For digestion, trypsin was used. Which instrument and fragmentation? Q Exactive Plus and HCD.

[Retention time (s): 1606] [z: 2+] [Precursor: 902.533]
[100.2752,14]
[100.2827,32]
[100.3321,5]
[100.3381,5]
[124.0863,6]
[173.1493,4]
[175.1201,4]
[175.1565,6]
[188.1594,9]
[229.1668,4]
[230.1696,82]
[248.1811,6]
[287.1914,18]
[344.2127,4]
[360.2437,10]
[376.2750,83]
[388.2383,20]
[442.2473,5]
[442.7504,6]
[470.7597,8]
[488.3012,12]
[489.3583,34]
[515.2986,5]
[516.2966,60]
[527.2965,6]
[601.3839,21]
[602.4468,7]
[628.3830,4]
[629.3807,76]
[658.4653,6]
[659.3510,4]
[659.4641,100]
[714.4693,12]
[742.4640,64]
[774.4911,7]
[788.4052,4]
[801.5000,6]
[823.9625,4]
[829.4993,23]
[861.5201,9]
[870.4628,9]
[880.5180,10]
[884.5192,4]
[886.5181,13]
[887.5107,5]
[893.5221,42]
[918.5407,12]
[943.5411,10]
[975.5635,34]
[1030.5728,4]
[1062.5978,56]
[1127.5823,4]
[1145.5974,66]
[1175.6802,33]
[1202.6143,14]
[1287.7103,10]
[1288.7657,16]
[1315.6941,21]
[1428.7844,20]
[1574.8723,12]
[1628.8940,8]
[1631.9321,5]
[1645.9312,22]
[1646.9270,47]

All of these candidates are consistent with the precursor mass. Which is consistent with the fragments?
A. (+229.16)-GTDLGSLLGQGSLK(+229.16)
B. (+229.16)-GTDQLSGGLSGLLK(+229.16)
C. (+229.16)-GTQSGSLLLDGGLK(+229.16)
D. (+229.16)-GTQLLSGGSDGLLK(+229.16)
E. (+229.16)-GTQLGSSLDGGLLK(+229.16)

Answer D: (+229.16)-GTQLLSGGSDGLLK(+229.16). Ion matches (b and y): 6 for A, 10 for B, 8 for C, 24 for D and 14 for E.

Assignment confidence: near certain, 99%
Peak assignments: intact tag 230.1696, b1 287.1914, a2 360.2437, y1 376.2750, b2 388.2383, a3 488.3012, y2 489.3583, b3 516.2966, a4 601.3839, y3 602.4468, b4 629.3807, y4 659.4641, a5 714.4693, b5 742.4640, y5 774.4911, a6 801.5000, b6 829.4993, y6 861.5201, b7 886.5181, precursor-18(2+) 893.5221, y7 918.5407, b8 943.5411, y8 975.5635, b9 1030.5728, y9 1062.5978, b10-18 1127.5823, b10 1145.5974, y10 1175.6802, b11 1202.6143, a12 1287.7103, y11 1288.7657, b12 1315.6941, b13 1428.7844